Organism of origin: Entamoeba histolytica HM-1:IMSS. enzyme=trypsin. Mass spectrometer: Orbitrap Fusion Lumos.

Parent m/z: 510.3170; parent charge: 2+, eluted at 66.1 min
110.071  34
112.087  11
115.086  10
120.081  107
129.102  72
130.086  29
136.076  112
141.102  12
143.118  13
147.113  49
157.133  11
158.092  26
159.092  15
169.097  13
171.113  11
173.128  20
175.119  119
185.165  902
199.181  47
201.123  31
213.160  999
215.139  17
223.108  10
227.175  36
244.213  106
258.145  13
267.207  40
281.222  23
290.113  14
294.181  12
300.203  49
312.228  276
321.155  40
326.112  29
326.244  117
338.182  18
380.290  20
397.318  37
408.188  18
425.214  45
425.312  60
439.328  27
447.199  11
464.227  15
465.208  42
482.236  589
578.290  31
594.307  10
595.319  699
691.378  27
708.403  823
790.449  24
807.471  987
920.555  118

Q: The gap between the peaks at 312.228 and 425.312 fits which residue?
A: The two peaks differ by 113.084; this matches leucine or isoleucine (L/I), residue mass 113.084.

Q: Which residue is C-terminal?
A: The residue is arginine (R).

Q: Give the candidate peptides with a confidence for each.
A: VLVLLGSYR, probability 99%

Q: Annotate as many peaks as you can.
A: 213.160 b2, 807.471 y7, 185.165 a2, 708.403 y6, 595.319 y5, 482.236 y4, 312.228 b3, 175.119 y1, 920.555 y8, 326.244 internal LVL, 136.076 immonium Y, 425.312 b4, 199.181 internal LL-CO, 425.214 y3, 465.208 y4-NH3, 321.155 y2-NH3, 397.318 a4, 227.175 internal LL, 578.290 y5-NH3, 691.378 y6-NH3, 439.328 internal LVLL, 158.092 y1-NH3, 790.449 y7-NH3, 408.188 y3-NH3, 338.182 y2, 464.227 y4-H2O, 258.145 internal LGS, 143.118 internal LG-CO, 112.087 immonium R-NH3, 171.113 internal LG

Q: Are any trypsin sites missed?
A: No, none.